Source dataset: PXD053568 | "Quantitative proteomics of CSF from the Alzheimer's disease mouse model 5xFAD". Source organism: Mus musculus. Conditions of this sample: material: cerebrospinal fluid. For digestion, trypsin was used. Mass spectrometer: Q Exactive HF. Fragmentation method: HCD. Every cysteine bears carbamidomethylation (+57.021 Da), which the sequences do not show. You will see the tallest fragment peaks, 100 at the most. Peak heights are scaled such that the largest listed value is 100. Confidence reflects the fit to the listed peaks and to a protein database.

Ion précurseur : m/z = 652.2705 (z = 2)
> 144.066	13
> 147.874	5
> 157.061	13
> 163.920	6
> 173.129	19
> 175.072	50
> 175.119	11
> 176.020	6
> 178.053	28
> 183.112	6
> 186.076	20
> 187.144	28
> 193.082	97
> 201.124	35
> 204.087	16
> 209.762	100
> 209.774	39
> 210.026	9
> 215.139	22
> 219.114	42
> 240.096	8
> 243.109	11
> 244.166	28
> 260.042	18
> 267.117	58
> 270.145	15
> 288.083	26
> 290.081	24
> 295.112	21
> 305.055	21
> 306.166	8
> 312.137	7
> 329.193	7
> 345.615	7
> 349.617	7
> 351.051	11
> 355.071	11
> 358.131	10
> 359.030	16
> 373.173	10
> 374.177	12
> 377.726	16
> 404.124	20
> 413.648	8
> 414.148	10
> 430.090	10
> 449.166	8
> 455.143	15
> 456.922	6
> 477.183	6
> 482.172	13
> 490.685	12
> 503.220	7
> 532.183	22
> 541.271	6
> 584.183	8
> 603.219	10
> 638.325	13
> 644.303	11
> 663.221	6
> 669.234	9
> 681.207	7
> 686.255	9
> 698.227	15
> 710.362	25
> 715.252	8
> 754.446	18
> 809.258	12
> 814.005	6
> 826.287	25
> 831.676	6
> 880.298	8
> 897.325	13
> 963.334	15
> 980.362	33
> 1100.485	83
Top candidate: YMCENQATISS
Probability: 0.99
Molecular formula: C52H82N14O21S2
Precursor mass error: +3.4 ppm
Explained intensity: 29%
Bond coverage: 8 of 10
Organism: Mus musculus
Precursor neutral mass: 1302.526 Da
Termini: one end was not made by the enzyme
Peaks accounted for:
- 175.072: y(2)-H2O+
- 193.082: y(2)+
- 267.117: a(2)+
- 295.112: b(2)+
- 306.166: y(3)+
- 404.124: internal-CEN
- 455.143: b(3)+
- 532.183: internal-CENQ
- 584.183: b(4)+
- 681.207: b(5)-NH3+
- 698.227: b(5)+
- 809.258: b(6)-NH3+
- 826.287: b(6)+
- 880.298: b(7)-NH3+
- 897.325: b(7)+
- 980.362: b(8)-H2O+